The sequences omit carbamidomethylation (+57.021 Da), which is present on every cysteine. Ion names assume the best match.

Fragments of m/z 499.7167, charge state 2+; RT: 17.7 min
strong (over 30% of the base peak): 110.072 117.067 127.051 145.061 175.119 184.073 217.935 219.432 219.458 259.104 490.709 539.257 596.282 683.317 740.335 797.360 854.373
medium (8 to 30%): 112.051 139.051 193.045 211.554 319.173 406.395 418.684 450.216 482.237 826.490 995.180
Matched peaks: y1 +R (175.12) | y3 +GS (319.17) | y4 +Y (482.24) | y5 +G (539.26) | y6 +G (596.28) | y7 +S (683.32) | y8 +G (740.34) | y9 +G (797.36) | y10 +G (854.37) | b2 +GS (145.06) | b4 +GG (259.10) | y10-H2O 2+ (418.68) | b2-H2O (127.05) | b3-H2O (184.07) | a2 (117.07) | parent-H2O 2+ (490.71)
Assignment: GSGGGSGGYGSR (secure)
Mods: none; Mass error: -2.5 ppm; Bonds covered: 9 of 11; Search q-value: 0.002; Protein match: Heterogeneous nuclear ribonucleoprotein A3 (HNRNPA3, P51991); Location: 365-376; Taxon: Homo sapiens; Peptide ends: one end was not made by the enzyme; Residues the ladder does not order: G1-S2, G10-S11

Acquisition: Sample organism: Homo sapiens. The study maps RNA-binding proteins (the RBPome) of primary T helper cells by UV crosslinking followed by oligo-dT RNA interactome capture and orthogonal organic phase separation. This human RNA interactome capture subset compares UV-crosslinked with non-crosslinked CD4+ T cell blasts cultured under TH0 conditions from separate donors, plus one induced regulatory T cell sample. Digest: trypsin. Measured on Q Exactive HF (HCD).